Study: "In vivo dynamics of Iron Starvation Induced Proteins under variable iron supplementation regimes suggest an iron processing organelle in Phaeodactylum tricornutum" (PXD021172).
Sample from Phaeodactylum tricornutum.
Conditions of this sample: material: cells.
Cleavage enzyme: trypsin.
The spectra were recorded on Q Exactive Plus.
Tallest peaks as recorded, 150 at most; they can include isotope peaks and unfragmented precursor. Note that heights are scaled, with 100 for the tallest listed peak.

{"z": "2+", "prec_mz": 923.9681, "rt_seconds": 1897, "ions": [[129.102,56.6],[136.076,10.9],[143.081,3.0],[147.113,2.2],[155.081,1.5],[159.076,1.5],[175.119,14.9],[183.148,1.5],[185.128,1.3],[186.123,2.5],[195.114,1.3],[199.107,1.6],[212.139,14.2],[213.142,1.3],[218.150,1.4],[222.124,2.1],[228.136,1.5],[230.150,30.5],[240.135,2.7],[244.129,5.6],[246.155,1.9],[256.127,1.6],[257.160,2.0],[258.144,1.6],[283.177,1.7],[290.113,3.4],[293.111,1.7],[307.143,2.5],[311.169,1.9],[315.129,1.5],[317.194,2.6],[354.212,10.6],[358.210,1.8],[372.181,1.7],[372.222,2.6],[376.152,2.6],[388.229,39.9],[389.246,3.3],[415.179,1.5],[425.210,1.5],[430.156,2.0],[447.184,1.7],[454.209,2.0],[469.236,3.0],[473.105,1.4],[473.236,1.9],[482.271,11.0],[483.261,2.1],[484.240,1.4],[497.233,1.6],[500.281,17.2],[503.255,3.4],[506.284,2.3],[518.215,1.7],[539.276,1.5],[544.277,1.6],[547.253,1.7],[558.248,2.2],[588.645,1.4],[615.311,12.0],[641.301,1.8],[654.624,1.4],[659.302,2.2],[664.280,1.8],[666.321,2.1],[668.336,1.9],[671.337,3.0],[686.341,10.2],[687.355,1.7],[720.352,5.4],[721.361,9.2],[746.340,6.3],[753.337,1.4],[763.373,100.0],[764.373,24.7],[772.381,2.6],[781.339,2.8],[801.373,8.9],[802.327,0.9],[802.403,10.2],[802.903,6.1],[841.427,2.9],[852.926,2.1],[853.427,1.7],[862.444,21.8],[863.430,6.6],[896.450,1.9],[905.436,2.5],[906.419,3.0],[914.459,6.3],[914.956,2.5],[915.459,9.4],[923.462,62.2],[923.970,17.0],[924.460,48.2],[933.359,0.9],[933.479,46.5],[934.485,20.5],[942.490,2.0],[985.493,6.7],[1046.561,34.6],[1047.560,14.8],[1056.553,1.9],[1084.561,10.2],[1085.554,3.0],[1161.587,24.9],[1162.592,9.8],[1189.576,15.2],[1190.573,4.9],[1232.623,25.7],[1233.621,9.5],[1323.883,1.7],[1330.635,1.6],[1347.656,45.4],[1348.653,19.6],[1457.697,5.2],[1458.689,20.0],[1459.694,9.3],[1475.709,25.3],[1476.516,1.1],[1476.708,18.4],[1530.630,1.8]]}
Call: AATKQDADIAVPYDAAAR, probability 99%
Elemental formula: C79H127N23O28; Error: -0.2 ppm; Intensity explained: 71%; Protein match: Cathepsin propeptide inhibitor domain-containing protein (PTTT1_LOCUS477, A0A8J9S156); Order not fixed by the main ion series: none
Annotation: {"763.37": "y7", "933.48": "y9", "1347.66": "y13", "388.23": "y4", "1046.56": "y10", "230.15": "TK internal", "1232.62": "y12", "1475.71": "y14", "1161.59": "y11", "764.37": "y7 13C", "862.44": "y8", "934.49": "y9 13C", "1458.69": "y14-17", "1348.65": "y13 13C", "1476.71": "y14 13C", "500.28": "b5", "923.97": "prec^2+", "175.12": "y1", "1047.56": "y10 13C", "212.14": "TK-18 internal", "615.31": "b6", "482.27": "b5-18", "136.08": "Imm-Y", "354.21": "b4-18", "1084.56": "b11", "802.40": "y15^2+", "686.34": "b7", "1162.59": "y11 13C", "1233.62": "y12 13C", "915.46": "prec-17^2+", "1459.69": "y14-17 13C", "801.37": "b8", "985.49": "b10", "746.34": "y7-17", "914.46": "b9", "802.90": "y15^2+ 13C", "244.13": "b3", "1457.70": "y14-18", "503.26": "y5", "143.08": "b2", "372.22": "b4", "376.15": "PYD internal", "317.19": "y3", "666.32": "y6", "483.26": "b5-17", "852.93": "y16^2+", "257.16": "KQ internal", "430.16": "QDAD internal", "896.45": "b9-18", "246.16": "y2", "668.34": "b7-18", "473.24": "TKQD internal", "358.21": "TKQ internal", "853.43": "y16^2+ 13C", "447.18": "PYDA internal", "1330.64": "y13-17", "315.13": "QDA internal", "415.18": "DADI internal", "484.24": "b10-18^2+", "185.13": "IA internal", "213.14": "TK-18 internal 13C"}